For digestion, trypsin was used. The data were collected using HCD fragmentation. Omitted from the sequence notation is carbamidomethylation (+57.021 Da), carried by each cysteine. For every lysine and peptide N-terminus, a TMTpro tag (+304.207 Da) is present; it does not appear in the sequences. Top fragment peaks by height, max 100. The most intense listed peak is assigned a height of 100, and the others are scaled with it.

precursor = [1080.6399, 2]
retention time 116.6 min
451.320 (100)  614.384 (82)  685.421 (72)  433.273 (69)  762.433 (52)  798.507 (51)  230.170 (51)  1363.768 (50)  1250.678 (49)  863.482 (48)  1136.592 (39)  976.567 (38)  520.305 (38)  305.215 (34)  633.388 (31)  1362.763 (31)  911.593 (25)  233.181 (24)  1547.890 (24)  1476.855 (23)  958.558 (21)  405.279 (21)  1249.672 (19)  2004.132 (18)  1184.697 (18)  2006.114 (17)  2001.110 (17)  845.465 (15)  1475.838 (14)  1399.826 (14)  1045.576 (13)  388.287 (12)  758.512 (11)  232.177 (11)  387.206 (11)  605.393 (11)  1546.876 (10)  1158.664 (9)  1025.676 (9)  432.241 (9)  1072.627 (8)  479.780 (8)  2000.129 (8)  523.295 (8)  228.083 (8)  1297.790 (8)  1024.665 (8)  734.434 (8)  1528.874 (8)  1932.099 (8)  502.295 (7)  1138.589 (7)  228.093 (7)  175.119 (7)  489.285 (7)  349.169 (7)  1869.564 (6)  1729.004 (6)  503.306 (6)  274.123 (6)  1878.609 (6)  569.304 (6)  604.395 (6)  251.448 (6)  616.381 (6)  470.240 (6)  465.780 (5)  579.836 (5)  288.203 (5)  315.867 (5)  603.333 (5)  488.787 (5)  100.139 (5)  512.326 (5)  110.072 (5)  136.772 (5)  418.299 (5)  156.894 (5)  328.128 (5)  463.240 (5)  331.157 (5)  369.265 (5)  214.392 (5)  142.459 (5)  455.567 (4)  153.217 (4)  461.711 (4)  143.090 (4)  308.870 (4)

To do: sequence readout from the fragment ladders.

The precursor ion (m/z 1080.6399, charge 2+) has a neutral mass of 2159.265 Da.

y fragments, read from the C-terminus, starting with one water and one proton (19.018):
y1 451.320: +432.302 = K(+304.21)
y2 614.384: +163.064 = Y
y3 685.421: +71.037 = A
y4 798.507: +113.086 = L/I
y5 911.593: +113.086 = L/I
y6 1024.665: +113.072 = L/I
y7 1184.697: +160.032 = C(+57.02)
y8 1297.790: +113.093 = L/I
End of the y ladder to MH+: 862.48 = unidentified residues

The b-ion series, read from the N-terminus, with a start of 1.007 (one proton):
b1 433.273: +432.266 = Q with the terminal +304.21
b2 520.305: +87.032 = S
b3 633.388: +113.083 = L/I
b4 762.433: +129.045 = E
b5 863.482: +101.049 = T
b6 976.567: +113.085 = L/I
b7 1136.592: +160.025 = C(+57.02)
b8 1249.672: +113.080 = L/I
b9 1362.763: +113.091 = L/I
b10 1475.838: +113.075 = L/I
b11 1546.876: +71.038 = A
How far from the last b ion to MH+ minus water? 595.39 = unidentified residues

Result: QSLETICLLLAYK, 2159.252 Da (calculated). Note that the steps do not separate L from I.

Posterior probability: 99%
Explained peaks: 274.12 int(IC) | 305.22 intact tag | 387.21 int(ICL) | 405.28 a1 | 433.27 b1 | 451.32 y1 | 502.30 b2-H2O | 520.31 b2 | 605.39 a3 | 614.38 y2 | 633.39 b3 | 685.42 y3 | 734.43 a4 | 762.43 b4 | 798.51 y4 | 845.47 b5-H2O | 863.48 b5 | 911.59 y5 | 958.56 b6-H2O | 976.57 b6 | 1024.67 y6 | 1025.68 y6 isotope | 1136.59 b7 | 1184.70 y7 | 1249.67 b8 | 1297.79 y8 | 1362.76 b9 | 1363.77 b9 isotope | 1475.84 b10 | 1528.87 b11-H2O | 1546.88 b11